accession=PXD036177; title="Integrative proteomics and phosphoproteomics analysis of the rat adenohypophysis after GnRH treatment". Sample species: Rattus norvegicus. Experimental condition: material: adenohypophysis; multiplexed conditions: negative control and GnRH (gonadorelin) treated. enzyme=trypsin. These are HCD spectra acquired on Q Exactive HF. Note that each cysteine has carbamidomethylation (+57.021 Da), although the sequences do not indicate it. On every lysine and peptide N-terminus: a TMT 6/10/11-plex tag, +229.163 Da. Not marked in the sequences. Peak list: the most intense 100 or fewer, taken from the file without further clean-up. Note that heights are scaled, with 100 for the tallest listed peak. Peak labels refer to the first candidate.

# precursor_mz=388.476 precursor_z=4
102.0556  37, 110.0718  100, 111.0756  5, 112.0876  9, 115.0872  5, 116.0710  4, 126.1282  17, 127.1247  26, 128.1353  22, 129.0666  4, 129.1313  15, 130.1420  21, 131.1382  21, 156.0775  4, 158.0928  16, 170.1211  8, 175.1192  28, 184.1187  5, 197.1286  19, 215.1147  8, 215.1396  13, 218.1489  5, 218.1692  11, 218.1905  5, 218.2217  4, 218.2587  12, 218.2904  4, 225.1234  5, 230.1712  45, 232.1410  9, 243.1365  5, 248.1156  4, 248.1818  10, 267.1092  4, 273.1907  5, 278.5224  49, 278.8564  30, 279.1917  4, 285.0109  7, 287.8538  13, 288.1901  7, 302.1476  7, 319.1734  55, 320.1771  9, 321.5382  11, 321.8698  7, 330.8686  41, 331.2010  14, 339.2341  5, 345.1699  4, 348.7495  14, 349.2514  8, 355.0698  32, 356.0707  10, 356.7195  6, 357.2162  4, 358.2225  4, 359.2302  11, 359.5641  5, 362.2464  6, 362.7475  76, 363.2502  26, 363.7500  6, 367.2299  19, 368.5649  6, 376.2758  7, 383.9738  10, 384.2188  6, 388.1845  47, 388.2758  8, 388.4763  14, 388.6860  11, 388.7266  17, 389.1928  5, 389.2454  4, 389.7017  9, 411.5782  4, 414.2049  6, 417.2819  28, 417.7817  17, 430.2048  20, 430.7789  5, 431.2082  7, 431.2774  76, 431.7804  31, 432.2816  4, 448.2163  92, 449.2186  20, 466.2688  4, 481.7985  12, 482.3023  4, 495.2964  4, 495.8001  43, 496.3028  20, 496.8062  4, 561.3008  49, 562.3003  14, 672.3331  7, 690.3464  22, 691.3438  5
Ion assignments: y(1) at 175.1192, y(2) at 232.1410, y(3) at 319.1734, y(4) at 448.2163, y(5) at 561.3008, y(6) at 690.3464, y(7) 2+ at 414.2049, b(1) at 367.2299, b(1) 2+ at 184.1187, b(2) 2+ at 362.7475, b(3) 2+ at 431.2774, b(3) 3+ at 287.8538, b(4) 2+ at 495.8001, b(4) 3+ at 330.8686, b(5) 3+ at 368.5649, b(6) 3+ at 411.5782, y(1)-NH3 at 158.0928, y(2)-NH3 at 215.1147, y(3)-NH3 at 302.1476, y(4)-H2O at 430.2048, y(6)-H2O at 672.3331, a(1) at 339.2341, precursor-H2O 4+ at 383.9738, precursor-NH3 4+ at 384.2188, precursor 4+ at 388.4763, EI-CO internal at 215.1396, EI-H2O internal at 225.1234, EI internal at 243.1365, HE internal at 267.1092, Imm-E at 102.0556, Imm-H at 110.0718, Imm-R-NH3 at 112.0876, whole tag at 230.1712, reporter at 126.1282, reporter at 127.1247, reporter at 128.1353, reporter at 129.1313, reporter at 130.1420, reporter at 131.1382, Imm-H isotope at 111.0756, b(3) 3+ isotope at 288.1901, y(3) isotope at 320.1771, b(4) 3+ isotope at 331.2010, b(2) 2+ isotope at 363.2502, b(2) 2+ 2nd isotope at 363.7500, precursor 4+ isotope at 388.7266, y(4)-H2O isotope at 431.2082, b(3) 2+ isotope at 431.7804, b(3) 2+ 2nd isotope at 432.2816, y(4) isotope at 449.2186, b(4) 2+ isotope at 496.3028, b(4) 2+ 2nd isotope at 496.8062, y(5) isotope at 562.3003, y(6) isotope at 691.3438
Interpretation: HKHEIESGR
Assignment confidence: 99%
Formula: C61[13C]8H113N19[15N]2O19 | Bond coverage: 8 of 8 | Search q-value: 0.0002 | From protein: GTP-binding protein 1 (Gtpbp1, D2XV59) | Protein positions: 199-207 | Taxon: Rattus norvegicus | Order not fixed by the main ion series: none